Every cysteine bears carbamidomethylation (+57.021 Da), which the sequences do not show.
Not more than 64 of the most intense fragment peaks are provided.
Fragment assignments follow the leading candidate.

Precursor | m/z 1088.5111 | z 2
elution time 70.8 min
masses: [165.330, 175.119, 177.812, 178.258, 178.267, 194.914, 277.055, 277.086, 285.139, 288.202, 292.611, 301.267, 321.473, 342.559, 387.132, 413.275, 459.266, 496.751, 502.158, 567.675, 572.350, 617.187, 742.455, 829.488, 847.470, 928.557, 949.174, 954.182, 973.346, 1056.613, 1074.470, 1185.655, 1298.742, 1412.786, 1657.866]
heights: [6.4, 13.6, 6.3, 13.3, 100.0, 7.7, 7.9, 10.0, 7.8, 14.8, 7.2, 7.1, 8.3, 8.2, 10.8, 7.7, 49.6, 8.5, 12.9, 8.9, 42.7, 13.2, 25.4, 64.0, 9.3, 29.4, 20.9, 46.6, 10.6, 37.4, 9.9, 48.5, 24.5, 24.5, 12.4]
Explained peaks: y_8 (829.49); y_4 (459.27); y_11 (1185.66); y_5 (572.35); y_10 (1056.61); y_9 (928.56); y_7 (742.46); y_12 (1298.74); y_13 (1412.79); y_2 (288.20); y_1 (175.12); b_5-H2O (617.19); b_4-H2O (502.16); b_8-H2O (973.35); int(EM(+15.99)) (277.09)
Possible identities: {"ENEM(+15.99)DENLEQVSGIIGNLR": "confident"}
PTMs: oxidation on M4
Calculated monoisotopic mass: 2175.0114 Da
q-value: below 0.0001
Residues the ladder does not order: E1-E6, G13-I14, G16-N17

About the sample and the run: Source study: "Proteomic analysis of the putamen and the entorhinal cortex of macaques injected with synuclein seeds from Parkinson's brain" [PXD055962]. Conditions of this sample: organism: Papio (baboon). Cleaved with trypsin. These are HCD spectra acquired on Orbitrap Fusion Lumos.